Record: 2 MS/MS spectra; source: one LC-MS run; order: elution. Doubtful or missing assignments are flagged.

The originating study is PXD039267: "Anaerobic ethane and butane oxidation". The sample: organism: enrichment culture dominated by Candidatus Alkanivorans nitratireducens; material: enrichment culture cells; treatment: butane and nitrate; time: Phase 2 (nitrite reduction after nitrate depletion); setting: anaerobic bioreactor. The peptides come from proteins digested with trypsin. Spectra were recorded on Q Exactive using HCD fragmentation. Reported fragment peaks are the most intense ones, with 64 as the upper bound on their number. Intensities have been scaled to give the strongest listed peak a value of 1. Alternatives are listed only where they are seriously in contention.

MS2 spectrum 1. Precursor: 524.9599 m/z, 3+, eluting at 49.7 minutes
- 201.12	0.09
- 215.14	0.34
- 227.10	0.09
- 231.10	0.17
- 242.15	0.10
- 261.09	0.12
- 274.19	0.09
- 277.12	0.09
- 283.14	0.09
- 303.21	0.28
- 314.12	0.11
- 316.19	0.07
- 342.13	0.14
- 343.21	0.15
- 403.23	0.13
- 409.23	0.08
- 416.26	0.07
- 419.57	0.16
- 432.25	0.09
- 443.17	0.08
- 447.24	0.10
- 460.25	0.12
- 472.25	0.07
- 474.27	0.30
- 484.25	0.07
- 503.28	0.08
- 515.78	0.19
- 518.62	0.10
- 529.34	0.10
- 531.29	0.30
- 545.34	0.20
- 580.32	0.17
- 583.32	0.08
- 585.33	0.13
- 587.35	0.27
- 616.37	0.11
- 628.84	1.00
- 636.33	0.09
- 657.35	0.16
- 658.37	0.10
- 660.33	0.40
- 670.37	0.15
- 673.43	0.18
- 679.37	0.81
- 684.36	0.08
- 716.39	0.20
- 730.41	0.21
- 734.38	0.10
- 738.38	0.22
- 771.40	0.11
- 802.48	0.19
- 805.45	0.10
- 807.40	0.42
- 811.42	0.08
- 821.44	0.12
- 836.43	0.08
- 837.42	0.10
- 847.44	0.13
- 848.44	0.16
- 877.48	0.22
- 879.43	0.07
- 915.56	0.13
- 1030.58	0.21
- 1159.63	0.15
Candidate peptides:
1. TLTPEDLEKIEKR via the M+1 peak (0.99)
Modified residues: none
Fragment annotation: {"215.14": "b2", "303.21": "y2", "316.19": "b3", "342.13": "int(PED)", "419.57": "y10+++", "432.25": "y3", "518.62": "precursor-H2O+++", "545.34": "y4", "580.32": "y9++", "628.84": "y10++", "670.37": "y11-H2O++", "673.43": "y5", "679.37": "y11++", "802.48": "y6", "915.56": "y7", "1030.58": "y8", "1159.63": "y9"}

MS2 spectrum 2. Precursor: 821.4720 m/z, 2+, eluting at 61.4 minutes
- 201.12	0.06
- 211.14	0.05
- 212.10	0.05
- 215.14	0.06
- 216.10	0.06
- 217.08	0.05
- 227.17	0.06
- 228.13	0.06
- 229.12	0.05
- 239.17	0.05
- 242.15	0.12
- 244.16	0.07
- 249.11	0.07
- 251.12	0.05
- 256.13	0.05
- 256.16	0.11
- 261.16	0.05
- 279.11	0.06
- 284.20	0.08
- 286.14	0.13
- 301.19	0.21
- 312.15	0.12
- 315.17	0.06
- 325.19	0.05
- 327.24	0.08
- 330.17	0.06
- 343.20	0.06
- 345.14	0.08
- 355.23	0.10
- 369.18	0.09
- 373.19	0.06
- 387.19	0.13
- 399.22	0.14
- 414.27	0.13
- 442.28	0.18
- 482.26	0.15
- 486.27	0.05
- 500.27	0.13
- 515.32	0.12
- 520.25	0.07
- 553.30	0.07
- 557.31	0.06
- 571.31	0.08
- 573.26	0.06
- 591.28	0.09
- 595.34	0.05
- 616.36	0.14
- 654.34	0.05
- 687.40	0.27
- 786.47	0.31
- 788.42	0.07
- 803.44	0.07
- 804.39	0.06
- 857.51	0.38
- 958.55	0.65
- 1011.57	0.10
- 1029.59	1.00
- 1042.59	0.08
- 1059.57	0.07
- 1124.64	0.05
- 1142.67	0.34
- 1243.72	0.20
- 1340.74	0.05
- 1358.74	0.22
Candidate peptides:
1. N(deam)GIDIVATAVATTLGPK (0.80)
2. NGIDIVATAVATTLGPK via the M+1 peak (0.10)
Fragment annotation for the leading candidate: {"201.12": "int(ID-CO)", "215.14": "int(TL)", "229.12": "int(ID)", "242.15": "int(AVA)", "244.16": "y2", "284.20": "int(IVA)", "286.14": "b3", "301.19": "y3", "343.20": "int(VATA)", "399.22": "int(GIDI)", "414.27": "y4", "515.32": "y5", "616.36": "y6", "687.40": "y7", "786.47": "y8", "857.51": "y9", "958.55": "y10", "1011.57": "y11-H2O", "1029.59": "y11"}